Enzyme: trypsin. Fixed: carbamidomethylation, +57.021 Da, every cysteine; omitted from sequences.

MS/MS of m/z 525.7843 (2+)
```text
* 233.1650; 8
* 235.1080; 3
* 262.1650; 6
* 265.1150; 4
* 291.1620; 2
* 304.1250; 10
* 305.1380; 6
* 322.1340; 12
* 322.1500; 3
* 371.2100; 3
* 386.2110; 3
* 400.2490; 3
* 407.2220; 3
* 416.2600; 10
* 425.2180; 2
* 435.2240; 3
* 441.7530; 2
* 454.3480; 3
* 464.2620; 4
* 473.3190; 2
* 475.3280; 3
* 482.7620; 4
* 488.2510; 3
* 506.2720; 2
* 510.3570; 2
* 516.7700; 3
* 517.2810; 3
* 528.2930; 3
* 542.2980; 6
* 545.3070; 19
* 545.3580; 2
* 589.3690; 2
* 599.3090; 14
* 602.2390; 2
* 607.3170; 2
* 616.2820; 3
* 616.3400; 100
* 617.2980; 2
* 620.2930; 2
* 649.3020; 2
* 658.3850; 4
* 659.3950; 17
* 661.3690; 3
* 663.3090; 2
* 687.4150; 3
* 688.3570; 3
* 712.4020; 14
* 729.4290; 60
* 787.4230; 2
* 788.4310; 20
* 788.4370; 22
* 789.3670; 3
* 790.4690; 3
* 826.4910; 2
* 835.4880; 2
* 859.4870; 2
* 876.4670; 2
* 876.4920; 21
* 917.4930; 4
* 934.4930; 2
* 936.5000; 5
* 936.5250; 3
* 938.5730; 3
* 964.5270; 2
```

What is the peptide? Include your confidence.
SSFLAELQR - near certain

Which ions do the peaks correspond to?
ion	m/z
internal-SF	235.1080
b3-H2O	304.1250
b3	322.1340
y3	416.2600
b4	435.2240
b5-H2O	488.2510
precursor-H2O 2+	516.7700
y4	545.3070
y5-NH3	599.3090
y5	616.3400
b6-H2O	617.2980
y6-NH3	712.4020
y6	729.4290
y7	876.4920